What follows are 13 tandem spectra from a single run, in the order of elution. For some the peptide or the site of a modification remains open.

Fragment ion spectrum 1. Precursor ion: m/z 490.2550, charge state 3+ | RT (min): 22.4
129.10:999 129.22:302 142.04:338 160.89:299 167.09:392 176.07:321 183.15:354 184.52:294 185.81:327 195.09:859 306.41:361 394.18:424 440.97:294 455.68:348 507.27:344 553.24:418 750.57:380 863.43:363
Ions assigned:
m/z 863.43: y10+
m/z 195.09: b2+
m/z 394.18: b5+
m/z 507.27: b6+
m/z 129.10: y1-H2O+
m/z 167.09: a2+
Candidate sequences:
1. GHAGAIVSGGKGGADSK (0.90)
Chemical formula: C60H101N21O22 | Share of listed intensity explained: 46% | Stretches of unproven order: G1-H2, A3-A5, S8-K17

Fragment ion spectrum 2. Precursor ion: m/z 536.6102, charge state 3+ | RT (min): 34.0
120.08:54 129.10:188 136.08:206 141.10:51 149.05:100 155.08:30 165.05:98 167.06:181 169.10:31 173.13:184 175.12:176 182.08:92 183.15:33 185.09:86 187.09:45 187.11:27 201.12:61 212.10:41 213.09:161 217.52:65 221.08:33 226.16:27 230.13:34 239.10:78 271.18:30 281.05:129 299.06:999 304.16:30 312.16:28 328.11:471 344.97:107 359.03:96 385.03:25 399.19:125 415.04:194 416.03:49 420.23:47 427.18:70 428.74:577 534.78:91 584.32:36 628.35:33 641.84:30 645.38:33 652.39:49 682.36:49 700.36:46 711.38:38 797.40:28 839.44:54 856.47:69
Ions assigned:
m/z 175.12: y1+
m/z 645.38: y6+
m/z 856.47: y8+
m/z 428.74: y8++
m/z 534.78: y10++
m/z 584.32: y11++
m/z 641.84: y12++
m/z 628.35: y6-NH3+
m/z 839.44: y8-NH3+
m/z 420.23: y8-NH3++
m/z 183.15: a2+
m/z 312.16: DVP internal
m/z 328.11: PDD internal
m/z 427.18: PDDV internal
Candidate sequences:
1. IPDDVPDPNGSAVRR (0.90)
Chemical formula: C67H110N22O24 | Share of listed intensity explained: 31% | Stretches of unproven order: I1-D3, P6-D7, P8-N9, G10-R14

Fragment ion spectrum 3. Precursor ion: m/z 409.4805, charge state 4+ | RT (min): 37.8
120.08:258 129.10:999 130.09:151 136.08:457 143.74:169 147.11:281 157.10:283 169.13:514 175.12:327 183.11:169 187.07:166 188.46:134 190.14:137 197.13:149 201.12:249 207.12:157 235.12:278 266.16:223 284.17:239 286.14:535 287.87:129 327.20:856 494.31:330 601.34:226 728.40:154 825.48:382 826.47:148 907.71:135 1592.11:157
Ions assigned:
m/z 147.11: y1+
m/z 284.17: y2+
m/z 494.31: y4+
m/z 825.48: y7+
m/z 157.10: b2+
m/z 286.14: b3+
m/z 130.09: y1-NH3+
m/z 266.16: y2-H2O+
m/z 129.10: a2+
Candidate sequences:
1. VGEVTPVQPPHPLHK (0.90)
Chemical formula: C75H119N21O20 | Share of listed intensity explained: 41% | Stretches of unproven order: V1-G2, V4-Q8, P9-H11, P12-L13

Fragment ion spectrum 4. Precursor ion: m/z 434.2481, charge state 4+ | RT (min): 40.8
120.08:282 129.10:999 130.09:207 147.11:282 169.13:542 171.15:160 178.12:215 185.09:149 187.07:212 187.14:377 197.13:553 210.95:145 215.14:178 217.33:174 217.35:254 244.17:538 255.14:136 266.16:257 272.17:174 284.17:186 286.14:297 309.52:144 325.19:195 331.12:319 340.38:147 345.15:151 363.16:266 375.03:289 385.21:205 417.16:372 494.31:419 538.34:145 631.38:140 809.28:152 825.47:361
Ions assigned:
m/z 147.11: y1+
m/z 284.17: y2+
m/z 494.31: y4+
m/z 631.38: y5+
m/z 825.47: y7+
m/z 385.21: b4+
m/z 129.10: y1-H2O+
m/z 130.09: y1-NH3+
m/z 266.16: y2-H2O+
m/z 171.15: a2+
m/z 286.14: VGE internal
m/z 325.19: PVQ internal
Candidate sequences:
1. VVGEVTPVQPPHPLHK (0.90)
Chemical formula: C80H128N22O21 | Share of listed intensity explained: 39% | Stretches of unproven order: V1-E4, V5-Q9, P13-L14

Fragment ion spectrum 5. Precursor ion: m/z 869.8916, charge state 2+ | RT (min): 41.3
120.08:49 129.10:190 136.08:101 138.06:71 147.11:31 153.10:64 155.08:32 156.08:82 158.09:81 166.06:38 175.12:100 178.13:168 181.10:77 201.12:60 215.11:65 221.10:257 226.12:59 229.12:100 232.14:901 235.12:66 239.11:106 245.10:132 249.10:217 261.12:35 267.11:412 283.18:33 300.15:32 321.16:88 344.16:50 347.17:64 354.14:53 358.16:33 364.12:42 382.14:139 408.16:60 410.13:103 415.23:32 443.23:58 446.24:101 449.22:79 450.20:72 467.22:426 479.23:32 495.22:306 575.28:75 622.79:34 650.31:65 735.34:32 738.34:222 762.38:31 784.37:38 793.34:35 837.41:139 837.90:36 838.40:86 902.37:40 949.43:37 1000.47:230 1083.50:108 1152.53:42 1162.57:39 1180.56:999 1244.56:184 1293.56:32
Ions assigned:
m/z 175.12: y1+
m/z 232.14: y2+
m/z 347.17: y3+
m/z 446.24: y4+
m/z 575.28: y5+
m/z 738.34: y6+
m/z 837.41: y7+
m/z 1000.47: y8+
m/z 1244.56: y10+
m/z 622.79: y10++
m/z 229.12: b2+
m/z 358.16: b3+
m/z 495.22: b4+
m/z 902.37: b7+
m/z 1293.56: b10+
m/z 158.09: y1-NH3+
m/z 215.11: y2-NH3+
m/z 1083.50: y9-CH4SO+
m/z 1180.56: y10-CH4SO+
m/z 201.12: a2+
m/z 467.22: a4+
m/z 837.90: prec-CH4SO++
m/z 364.12: DEH-H2O internal
m/z 382.14: DEH internal
m/z 408.16: PM[+15.9949]Y internal
m/z 136.08: Y immonium
Candidate sequences:
1. IDEHPM[+15.9949]YVYEVDGR (0.99)
Chemical formula: C76H111N19O26S | Share of listed intensity explained: 60% | Stretches of unproven order: I1-D2, P5-M6

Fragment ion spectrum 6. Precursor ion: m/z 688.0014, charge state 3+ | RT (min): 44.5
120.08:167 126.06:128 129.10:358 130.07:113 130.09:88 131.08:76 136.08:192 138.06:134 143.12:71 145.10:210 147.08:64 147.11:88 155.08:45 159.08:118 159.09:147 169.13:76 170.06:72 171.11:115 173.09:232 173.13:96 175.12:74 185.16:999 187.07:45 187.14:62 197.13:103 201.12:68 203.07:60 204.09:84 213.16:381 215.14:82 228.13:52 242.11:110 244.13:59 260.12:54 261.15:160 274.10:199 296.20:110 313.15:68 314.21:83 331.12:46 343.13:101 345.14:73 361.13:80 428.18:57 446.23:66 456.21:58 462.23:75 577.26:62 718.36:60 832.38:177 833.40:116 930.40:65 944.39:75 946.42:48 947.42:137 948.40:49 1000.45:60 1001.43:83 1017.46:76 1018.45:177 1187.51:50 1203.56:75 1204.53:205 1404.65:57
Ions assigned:
m/z 147.11: y1+
m/z 261.15: y2+
m/z 131.08: y2++
m/z 446.23: y4+
m/z 832.38: y7+
m/z 947.42: y8+
m/z 1018.45: y9+
m/z 1204.53: y10+
m/z 1404.65: y12+
m/z 213.16: b2+
m/z 314.21: b3+
m/z 129.10: y1-H2O+
m/z 130.09: y1-NH3+
m/z 244.13: y2-NH3+
m/z 930.40: y8-NH3+
m/z 1000.45: y9-H2O+
m/z 1001.43: y9-NH3+
m/z 1187.51: y10-NH3+
m/z 296.20: b3-H2O+
m/z 185.16: a2+
m/z 145.10: TA-CO internal
m/z 155.08: TA-H2O internal
m/z 159.08: AS internal
m/z 173.09: TA internal
m/z 173.13: SI-CO internal
m/z 187.07: AD internal
m/z 187.14: IT-CO internal
m/z 197.13: IT-H2O internal
m/z 201.12: SI internal
m/z 203.07: DS internal
m/z 215.14: IT internal
m/z 242.11: TAS-H2O internal
m/z 260.12: TAS internal
m/z 274.10: SAD internal
m/z 345.14: ASAD internal
m/z 361.13: SADS internal
m/z 159.09: W immonium
Candidate sequences:
1. VITASADSIWAN[+0.9840]DRDANNK (0.55)
2. VITASADSIWANDRDAN[+0.9840]NK (0.40)

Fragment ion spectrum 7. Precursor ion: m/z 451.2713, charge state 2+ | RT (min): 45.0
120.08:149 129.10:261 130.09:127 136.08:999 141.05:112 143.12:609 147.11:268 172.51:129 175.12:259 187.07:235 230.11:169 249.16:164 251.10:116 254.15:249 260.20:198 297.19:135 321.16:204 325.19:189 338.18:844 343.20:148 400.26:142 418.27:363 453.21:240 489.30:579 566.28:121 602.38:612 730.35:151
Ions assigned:
m/z 147.11: y1+
m/z 260.20: y2+
m/z 418.27: y4+
m/z 489.30: y5+
m/z 602.38: y6+
m/z 187.07: b2+
m/z 129.10: y1-H2O+
m/z 130.09: y1-NH3+
m/z 400.26: y4-H2O+
m/z 230.11: AGT internal
m/z 343.20: LAGT internal
Candidate sequences:
1. EGILAGTLK (0.99)
Chemical formula: C40H72N10O13 | Share of listed intensity explained: 40% | Stretches of unproven order: E1-G2, G6-T7

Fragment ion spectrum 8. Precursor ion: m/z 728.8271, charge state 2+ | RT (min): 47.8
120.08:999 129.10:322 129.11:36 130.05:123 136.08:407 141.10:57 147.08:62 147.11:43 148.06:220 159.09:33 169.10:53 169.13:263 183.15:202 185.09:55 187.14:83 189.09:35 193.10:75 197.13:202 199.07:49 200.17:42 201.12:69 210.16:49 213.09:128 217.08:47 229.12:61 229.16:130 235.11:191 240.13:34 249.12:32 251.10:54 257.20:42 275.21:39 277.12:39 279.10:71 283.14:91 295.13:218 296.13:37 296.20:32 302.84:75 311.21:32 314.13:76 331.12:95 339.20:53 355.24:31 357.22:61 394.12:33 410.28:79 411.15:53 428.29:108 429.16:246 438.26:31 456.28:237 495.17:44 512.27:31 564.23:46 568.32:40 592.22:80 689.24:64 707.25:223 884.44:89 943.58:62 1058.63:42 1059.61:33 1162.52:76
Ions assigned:
m/z 148.06: y1+
m/z 295.13: y2+
m/z 357.22: b3+
m/z 456.28: b4+
m/z 884.44: b8+
m/z 1162.52: b10+
m/z 130.05: y1-H2O+
m/z 277.12: y2-H2O+
m/z 210.16: b2-H2O+
m/z 339.20: b3-H2O+
m/z 200.17: a2+
m/z 428.29: a4+
m/z 314.13: PDT internal
m/z 394.12: DYD internal
m/z 429.16: PDTD internal
m/z 495.17: DTDY internal
m/z 707.25: PDTDYD internal
m/z 120.08: F immonium
m/z 136.08: Y immonium
Candidate sequences:
1. KVEVPDTDYDFE (0.85)
2. other (0.15)
Chemical formula: C65H93N13O25 | Share of listed intensity explained: 49% | Stretches of unproven order: K1-E3, P5-D8, Y9-D10

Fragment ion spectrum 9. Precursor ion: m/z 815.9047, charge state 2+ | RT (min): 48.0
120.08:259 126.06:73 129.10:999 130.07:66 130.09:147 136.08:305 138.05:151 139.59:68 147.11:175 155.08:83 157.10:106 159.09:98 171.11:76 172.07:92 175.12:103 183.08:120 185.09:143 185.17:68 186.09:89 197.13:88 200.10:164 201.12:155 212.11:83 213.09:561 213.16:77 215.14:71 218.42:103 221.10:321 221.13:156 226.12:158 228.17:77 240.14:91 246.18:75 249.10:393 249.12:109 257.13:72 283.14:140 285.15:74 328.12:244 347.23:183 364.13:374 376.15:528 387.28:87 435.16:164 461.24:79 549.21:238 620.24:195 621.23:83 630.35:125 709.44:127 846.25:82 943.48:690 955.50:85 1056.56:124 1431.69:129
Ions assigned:
m/z 175.12: y1+
m/z 387.28: y3+
m/z 630.35: y5+
m/z 943.48: y8+
m/z 1056.56: y9+
m/z 1431.69: y12+
m/z 200.10: b2+
m/z 183.08: b2-NH3+
m/z 136.08: Y immonium
Candidate sequences:
1. AQPDYLPTDQDVLR (0.75)
2. other (0.25)

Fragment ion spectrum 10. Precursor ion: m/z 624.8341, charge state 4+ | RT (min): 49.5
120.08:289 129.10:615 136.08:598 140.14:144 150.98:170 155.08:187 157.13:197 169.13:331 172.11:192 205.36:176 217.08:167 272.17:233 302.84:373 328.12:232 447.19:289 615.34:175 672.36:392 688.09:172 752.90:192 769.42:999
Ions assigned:
m/z 272.17: y2+
m/z 615.34: y5+
m/z 672.36: y6+
m/z 769.42: y7+
m/z 155.08: PG internal
m/z 447.19: PGYE internal
m/z 120.08: F immonium
m/z 136.08: Y immonium
Candidate sequences:
1. SKKPPFTVEAPGYEPVPGETIPR (0.60)
2. other (0.40)

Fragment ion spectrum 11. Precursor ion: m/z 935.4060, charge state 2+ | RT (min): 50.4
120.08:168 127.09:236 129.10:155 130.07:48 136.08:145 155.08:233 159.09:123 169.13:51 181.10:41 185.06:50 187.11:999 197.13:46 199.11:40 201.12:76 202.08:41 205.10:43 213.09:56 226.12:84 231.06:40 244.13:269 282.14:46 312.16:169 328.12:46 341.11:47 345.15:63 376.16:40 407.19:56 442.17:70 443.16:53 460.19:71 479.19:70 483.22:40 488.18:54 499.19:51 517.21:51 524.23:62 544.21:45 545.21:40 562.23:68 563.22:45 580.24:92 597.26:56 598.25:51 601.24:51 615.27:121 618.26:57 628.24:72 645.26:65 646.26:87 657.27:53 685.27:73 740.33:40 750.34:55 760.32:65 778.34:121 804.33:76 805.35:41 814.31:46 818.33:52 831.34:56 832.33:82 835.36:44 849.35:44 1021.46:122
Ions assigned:
m/z 187.11: y2+
m/z 244.13: y3+
m/z 407.19: y4+
m/z 1021.46: y11+
m/z 205.10: b2+
m/z 376.16: b4+
m/z 849.35: b8+
m/z 226.12: y3-H2O+
m/z 805.35: y9-H2O+
m/z 488.18: b5-NH3+
m/z 645.26: b7-H2O+
m/z 831.34: b8-H2O+
m/z 832.33: b8-NH3+
m/z 127.09: GP-CO internal
m/z 155.08: GP internal
m/z 181.10: PT-H2O internal
m/z 199.11: PT internal
m/z 202.08: SN internal
m/z 345.15: TGW internal
m/z 120.08: F immonium
m/z 136.08: Y immonium
m/z 159.09: W immonium
Candidate sequences:
1. FGNGETGWPTTGGSNYGPA (0.90)
Chemical formula: C82H112N22O29 | Share of listed intensity explained: 53% | Stretches of unproven order: F1-G2, N3-G4, E5-W8, P9-N15, P18-A19

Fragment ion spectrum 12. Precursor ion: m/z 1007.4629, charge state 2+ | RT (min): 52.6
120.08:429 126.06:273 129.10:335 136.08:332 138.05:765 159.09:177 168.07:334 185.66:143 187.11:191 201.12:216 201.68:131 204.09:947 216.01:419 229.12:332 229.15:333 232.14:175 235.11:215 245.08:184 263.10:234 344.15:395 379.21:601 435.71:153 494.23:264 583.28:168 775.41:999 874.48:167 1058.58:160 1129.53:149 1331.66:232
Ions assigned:
m/z 232.14: y2+
m/z 379.21: y3+
m/z 775.41: y7+
m/z 874.48: y8+
m/z 229.12: b2+
m/z 344.15: b3+
m/z 1331.66: y13-CH4SO+
m/z 201.12: a2+
m/z 120.08: F immonium
Candidate sequences:
1. VEDFQSGETM[+15.9949]VPLADFGR (0.90)
Chemical formula: C87H132N22O31S | Share of listed intensity explained: 37% | Stretches of unproven order: V1-E2, F4-M10, P12-D15, G17-R18

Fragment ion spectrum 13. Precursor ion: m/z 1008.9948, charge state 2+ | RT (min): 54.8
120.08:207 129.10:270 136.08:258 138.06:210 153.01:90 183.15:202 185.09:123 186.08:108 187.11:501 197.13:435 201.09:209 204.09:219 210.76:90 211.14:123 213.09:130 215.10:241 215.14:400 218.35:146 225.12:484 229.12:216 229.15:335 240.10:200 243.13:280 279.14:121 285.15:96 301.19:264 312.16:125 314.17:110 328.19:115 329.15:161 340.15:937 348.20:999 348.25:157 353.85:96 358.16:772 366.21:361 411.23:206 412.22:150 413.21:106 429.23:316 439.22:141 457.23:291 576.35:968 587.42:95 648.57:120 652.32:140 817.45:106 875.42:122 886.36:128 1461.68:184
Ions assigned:
m/z 229.15: y2+
m/z 366.21: y3+
m/z 576.35: y5+
m/z 1461.68: y14+
m/z 243.13: b2+
m/z 358.16: b3+
m/z 457.23: b4+
m/z 211.14: y2-H2O+
m/z 348.20: y3-H2O+
m/z 225.12: b2-H2O+
m/z 340.15: b3-H2O+
m/z 439.22: b4-H2O+
m/z 215.14: a2+
m/z 429.23: a4+
m/z 187.11: DV-CO internal
m/z 215.10: DV internal
m/z 229.12: LD internal
m/z 314.17: DVV internal
m/z 328.19: LDV internal
m/z 329.15: VDGG internal
m/z 413.21: GQNI internal
Candidate sequences:
1. ELDVVDGGEDGQNIPLHPL (0.90)
Chemical formula: C87H137N23O32 | Share of listed intensity explained: 63% | Stretches of unproven order: E1-L2, D6-I14, P15-L16, P18-L19

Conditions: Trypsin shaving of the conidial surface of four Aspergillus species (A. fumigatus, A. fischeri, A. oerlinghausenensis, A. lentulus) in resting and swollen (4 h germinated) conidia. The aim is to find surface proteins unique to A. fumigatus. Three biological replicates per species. Recorded for this sample: material: conidial surface peptides (trypsin shaving); medium: potato dextrose agar. For digestion, trypsin was used. These spectra were measured on Q Exactive HF.